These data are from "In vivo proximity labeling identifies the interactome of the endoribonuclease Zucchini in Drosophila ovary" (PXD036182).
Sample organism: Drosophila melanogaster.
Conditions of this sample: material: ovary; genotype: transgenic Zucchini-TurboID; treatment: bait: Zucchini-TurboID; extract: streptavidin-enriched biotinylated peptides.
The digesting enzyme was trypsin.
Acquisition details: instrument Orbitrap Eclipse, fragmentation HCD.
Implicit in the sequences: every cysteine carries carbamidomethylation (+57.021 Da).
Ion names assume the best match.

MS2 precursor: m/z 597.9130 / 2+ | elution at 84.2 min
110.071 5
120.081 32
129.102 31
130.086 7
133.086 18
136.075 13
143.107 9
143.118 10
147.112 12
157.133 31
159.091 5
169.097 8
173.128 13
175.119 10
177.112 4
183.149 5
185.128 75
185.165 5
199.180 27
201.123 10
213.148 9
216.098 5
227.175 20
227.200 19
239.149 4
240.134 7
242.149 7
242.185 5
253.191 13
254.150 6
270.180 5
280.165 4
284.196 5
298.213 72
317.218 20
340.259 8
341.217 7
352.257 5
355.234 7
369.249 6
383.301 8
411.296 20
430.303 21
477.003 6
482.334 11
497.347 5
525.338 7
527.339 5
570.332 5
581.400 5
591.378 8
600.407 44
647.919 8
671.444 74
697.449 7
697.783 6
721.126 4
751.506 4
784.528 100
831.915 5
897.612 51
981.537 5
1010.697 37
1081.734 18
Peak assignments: 129.102 y1-H2O, 130.086 y1-NH3, 147.112 y1, 157.133 a2, 185.128 b2, 199.180 internal LL-CO, 227.175 internal LL, 242.149 internal LAG, 242.185 y2-H2O, 284.196 internal GII, 298.213 b3, 317.218 y3, 340.259 internal LLL, 341.217 internal GIIG, 355.234 internal LLAG, 383.301 a4, 411.296 b4, 430.303 y4, 600.407 y6, 671.444 y7, 784.528 y8, 897.612 y9, 1010.697 y10, 1081.734 y11
Candidate peptides:
1. IALLLAGIIGLK, probability 0.99
Mods: none; Precursor mass error: +0.3 ppm; Intensity explained: 69%; Cleavages seen: 9 of 11; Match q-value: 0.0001; Protein's organism: Drosophila melanogaster; Neutral mass: 1193.811 Da